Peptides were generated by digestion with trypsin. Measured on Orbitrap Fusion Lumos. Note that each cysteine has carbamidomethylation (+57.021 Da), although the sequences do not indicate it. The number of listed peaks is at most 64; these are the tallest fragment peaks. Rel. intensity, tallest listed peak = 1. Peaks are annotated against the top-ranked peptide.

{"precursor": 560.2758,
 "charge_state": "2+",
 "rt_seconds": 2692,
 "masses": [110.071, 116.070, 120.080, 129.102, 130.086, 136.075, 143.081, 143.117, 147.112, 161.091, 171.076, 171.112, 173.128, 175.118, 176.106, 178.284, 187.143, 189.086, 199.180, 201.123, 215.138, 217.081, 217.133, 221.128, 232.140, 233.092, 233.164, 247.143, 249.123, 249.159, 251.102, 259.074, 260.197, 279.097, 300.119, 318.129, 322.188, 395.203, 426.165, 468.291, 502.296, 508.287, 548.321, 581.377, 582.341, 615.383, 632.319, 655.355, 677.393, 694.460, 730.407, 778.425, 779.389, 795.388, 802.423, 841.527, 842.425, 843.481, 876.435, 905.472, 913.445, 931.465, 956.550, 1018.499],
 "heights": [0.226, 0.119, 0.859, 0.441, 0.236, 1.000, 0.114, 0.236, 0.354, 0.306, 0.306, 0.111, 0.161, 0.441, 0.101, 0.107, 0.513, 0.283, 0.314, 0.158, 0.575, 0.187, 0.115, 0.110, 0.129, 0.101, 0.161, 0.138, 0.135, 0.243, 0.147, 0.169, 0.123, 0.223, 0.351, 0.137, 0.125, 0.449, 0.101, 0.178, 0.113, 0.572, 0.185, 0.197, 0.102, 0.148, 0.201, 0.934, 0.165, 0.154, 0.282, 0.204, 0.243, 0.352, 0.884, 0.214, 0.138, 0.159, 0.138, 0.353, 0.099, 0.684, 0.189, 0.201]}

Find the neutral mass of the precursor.
1118.537 Da [(m/z − 1.00728) × 2].

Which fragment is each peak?
175.118 -> y1, 232.140 -> y2, 395.203 -> y3, 508.287 -> y4, 655.355 -> y5, 802.423 -> y6, 931.465 -> y7, 1018.499 -> y8, 189.086 -> b2, 318.129 -> b3, 171.076 -> b2-H2O, 300.119 -> b3-H2O, 161.091 -> a2, 217.081 -> int. SE, 120.080 -> imm(F), 136.075 -> imm(Y)

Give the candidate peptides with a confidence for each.
TSEFFIYGR
Posterior probability: 99%

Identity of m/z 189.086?
What appears at m/z 189.086 is b2, namely the first 2 residues (TS), charge 1+.

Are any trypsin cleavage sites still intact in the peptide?
It has none.

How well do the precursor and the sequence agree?
The theoretical m/z is 560.2771, which gives an error of -2.3 ppm.

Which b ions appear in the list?
b2 and b3.